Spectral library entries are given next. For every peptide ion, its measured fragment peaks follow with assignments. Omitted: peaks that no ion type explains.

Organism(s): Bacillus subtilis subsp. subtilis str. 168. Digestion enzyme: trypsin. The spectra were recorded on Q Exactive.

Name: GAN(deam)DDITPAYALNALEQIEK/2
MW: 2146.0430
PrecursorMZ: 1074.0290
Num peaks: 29
129.103 46 y1-H2O+
130.087 29 y1-NH3+
136.075 132 imm(Y)
147.113 82 y1+
201.124 93 internal DI-CO
229.117 69 internal DI
231.061 49 internal N(deam)D
258.146 30 y2-H2O+
276.157 30 y2+
332.159 45 internal PAY
346.088 147 internal N(deam)DD
359.119 90 b4+
389.236 49 y3+
456.135 109 b5-H2O+
474.149 60 b5+
517.307 59 y4+
559.237 49 a6+
587.237 54 b6+
646.344 45 y5+
670.265 31 b7-H2O+
688.280 84 b7+
759.425 58 y6+
830.455 42 y7+
944.495 115 y8+
1057.589 81 y9+
1128.629 91 y10+
1291.691 134 y11+
1459.783 999 y13+
1560.839 267 y14+
How sure: highly likely

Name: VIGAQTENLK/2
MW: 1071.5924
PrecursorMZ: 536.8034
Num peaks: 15
101.071 77 imm(Q)
102.056 35 imm(E)
129.102 502 y1-H2O+
130.087 184 y1-NH3+
147.113 356 y1+
185.165 999 a2+
213.160 207 b2+
260.198 67 y2+
270.182 74 b3+
374.241 41 y3+
604.334 53 y5+
715.362 67 y6-NH3+
803.425 67 y7+
843.421 49 y8-NH3+
860.449 646 y8+
How sure: almost certain

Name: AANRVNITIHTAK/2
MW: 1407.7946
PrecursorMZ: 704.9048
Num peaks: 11
110.072 999 imm(H)
129.102 346 y1-H2O+
147.112 157 y1+
218.149 205 y2+
239.114 126 b3-H2O+
319.197 345 y3+
456.258 190 y4+
512.286 124 b5+
840.464 142 b8+
953.552 417 b9+
1090.602 220 b10+
How sure: almost certain

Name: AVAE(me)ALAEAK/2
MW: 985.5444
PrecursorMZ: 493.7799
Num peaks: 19
129.102 202 y1-H2O+
130.086 84 y1-NH3+
143.118 999 a2+
147.113 133 y1+
171.113 458 b2+
185.129 59 internal AL
187.107 160 internal AE(me)-CO
201.123 194 y2-NH3+
215.102 182 internal AE(me)
218.149 162 y2+
286.140 107 internal AE(me)A
329.180 148 y3-H2O+
347.193 149 y3+
385.210 56 b4+
418.228 147 y4+
531.313 114 y5+
602.351 147 y6+
745.404 59 y7+
816.445 316 y8+
How sure: highly likely